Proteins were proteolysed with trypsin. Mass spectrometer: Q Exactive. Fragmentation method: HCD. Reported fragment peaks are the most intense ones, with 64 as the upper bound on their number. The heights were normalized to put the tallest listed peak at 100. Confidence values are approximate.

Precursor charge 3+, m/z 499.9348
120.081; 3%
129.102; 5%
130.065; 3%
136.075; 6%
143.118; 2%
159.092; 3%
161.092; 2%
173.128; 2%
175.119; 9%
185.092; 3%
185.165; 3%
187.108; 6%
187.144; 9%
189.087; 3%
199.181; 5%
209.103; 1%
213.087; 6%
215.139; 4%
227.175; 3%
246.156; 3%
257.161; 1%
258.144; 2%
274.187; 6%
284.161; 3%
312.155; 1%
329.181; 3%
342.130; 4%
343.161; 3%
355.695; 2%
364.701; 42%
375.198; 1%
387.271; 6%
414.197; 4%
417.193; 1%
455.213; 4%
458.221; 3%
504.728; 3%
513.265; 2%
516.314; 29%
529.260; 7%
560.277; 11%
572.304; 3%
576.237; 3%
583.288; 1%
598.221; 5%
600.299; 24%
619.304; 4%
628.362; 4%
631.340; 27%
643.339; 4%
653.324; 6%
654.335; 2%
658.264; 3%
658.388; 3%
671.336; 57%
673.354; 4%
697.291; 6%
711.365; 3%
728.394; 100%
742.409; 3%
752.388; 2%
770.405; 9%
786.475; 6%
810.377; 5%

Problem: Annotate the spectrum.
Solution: 728.394: y6+ | 671.336: b7+ | 364.701: y6++ | 516.314: y4+ | 631.340: y5+ | 600.299: b6+ | 770.405: b8+ | 175.119: y1+ | 529.260: b5+ | 653.324: b7-H2O+ | 387.271: y3+ | 213.087: PD internal | 274.187: y2+ | 342.130: PDE internal | 455.213: PDEL internal | 643.339: a7+ | 711.365: y6-NH3+ | 185.092: b3-H2O++ | 343.161: EAAA internal | 742.409: a8+ | 458.221: b4+ | 572.304: a6+ | 355.695: y6-H2O++ | 258.144: b2+ | 752.388: b8-H2O+ | 312.155: VPD internal | 257.161: y2-NH3+

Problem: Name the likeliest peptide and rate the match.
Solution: KEEAAAAVPDELVR
P(correct): 0.98

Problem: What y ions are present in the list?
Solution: y1, y2, y3, y4, y5 and y6.

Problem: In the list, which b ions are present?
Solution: b2, b4, b5, b6, b7 and b8.

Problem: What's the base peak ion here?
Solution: m/z 728.394 is labelled y6+, which refers to the last 6 residues (PDELVR), charge 1+.